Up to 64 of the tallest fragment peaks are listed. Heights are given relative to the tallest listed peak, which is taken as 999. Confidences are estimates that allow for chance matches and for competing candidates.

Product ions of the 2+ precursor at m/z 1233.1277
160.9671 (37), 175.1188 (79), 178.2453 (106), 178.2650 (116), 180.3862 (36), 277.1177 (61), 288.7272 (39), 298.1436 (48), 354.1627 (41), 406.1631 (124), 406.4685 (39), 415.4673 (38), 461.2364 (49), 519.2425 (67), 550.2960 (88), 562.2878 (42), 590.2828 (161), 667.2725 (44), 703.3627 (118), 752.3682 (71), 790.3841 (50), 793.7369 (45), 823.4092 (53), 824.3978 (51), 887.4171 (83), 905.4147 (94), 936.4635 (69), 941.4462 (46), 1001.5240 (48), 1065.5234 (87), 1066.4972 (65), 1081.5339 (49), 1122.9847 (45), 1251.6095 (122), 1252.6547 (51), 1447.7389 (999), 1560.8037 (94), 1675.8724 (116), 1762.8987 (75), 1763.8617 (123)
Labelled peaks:
1447.7389 → y13
590.2828 → b5
1251.6095 → y11
703.3627 → b6
1675.8724 → y15
1560.8037 → y14
905.4147 → b8
550.2960 → y4
1065.5234 → y9
887.4171 → b8-H2O
175.1188 → y1
1762.8987 → y16
752.3682 → y6
936.4635 → y8
519.2425 → internal-IFEE
277.1177 → internal-FE
823.4092 → y7
790.3841 → b7
461.2364 → b4
562.2878 → a5
Leading candidate: AIFEELSDIPVSVELASDFLDR - high
Mods: none; Calculated monoisotopic mass: 2464.2373 Da; Intensity explained: 68%; Backbone bonds with an ion: 13 of 21; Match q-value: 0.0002; Neutral mass: 2464.241 Da; Order taken from the database: A1-E4, P10-V11, S12-V13, S17-D18, F19-D21

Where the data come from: Recorded for this sample: organism: Saccharomyces cerevisiae. The protease here was trypsin. Fragmented using HCD.